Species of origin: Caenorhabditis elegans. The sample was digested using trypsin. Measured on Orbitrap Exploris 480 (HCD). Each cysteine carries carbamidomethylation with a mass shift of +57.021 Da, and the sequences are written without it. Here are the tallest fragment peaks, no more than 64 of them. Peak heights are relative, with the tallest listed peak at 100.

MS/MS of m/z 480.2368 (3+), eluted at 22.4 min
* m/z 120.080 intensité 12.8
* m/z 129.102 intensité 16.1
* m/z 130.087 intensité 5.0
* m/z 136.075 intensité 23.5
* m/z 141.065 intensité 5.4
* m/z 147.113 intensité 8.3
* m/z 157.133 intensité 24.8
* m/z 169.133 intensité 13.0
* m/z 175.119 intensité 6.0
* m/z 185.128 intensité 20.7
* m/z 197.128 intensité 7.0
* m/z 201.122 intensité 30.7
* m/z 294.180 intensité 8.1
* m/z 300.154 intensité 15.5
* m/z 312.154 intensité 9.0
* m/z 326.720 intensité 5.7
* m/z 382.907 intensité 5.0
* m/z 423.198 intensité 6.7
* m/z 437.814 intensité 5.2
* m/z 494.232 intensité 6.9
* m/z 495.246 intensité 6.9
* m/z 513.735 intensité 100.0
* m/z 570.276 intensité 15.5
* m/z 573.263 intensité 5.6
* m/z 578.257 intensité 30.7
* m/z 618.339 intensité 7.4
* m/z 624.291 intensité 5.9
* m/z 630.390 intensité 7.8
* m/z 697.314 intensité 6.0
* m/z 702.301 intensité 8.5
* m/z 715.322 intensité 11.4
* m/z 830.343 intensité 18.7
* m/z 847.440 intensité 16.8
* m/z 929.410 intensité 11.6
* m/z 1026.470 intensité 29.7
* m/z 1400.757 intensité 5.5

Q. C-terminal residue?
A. Lysine, written K.

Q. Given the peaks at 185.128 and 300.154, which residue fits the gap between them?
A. Peak-to-peak difference 115.026; matches aspartate (D), residue mass 115.027.

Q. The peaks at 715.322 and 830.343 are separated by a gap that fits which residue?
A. The gap comes to 115.021. The residue that fits is aspartate (D), residue mass 115.027.

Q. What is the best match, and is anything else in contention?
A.
  IADIPVDHPSCSK, secure, 99%

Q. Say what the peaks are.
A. y9++ (513.735), y5 (578.257), y9 (1026.470), a2 (157.133), b2 (185.128), y7 (830.343), y1-H2O (129.102), b3 (300.154), y10++ (570.276), int PV-CO (169.133), y8 (929.410), y6 (715.322), int PVD (312.154), y1 (147.113), int PV (197.128), y6-H2O (697.314), y1-NH3 (130.087)

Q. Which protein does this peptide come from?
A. FHA domain-containing protein (pmlr-1, P91125), residues 196 to 208.

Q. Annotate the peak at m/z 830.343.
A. Identity of m/z 830.343: y7 - the last 7 residues (DHPSCSK), charge 1+.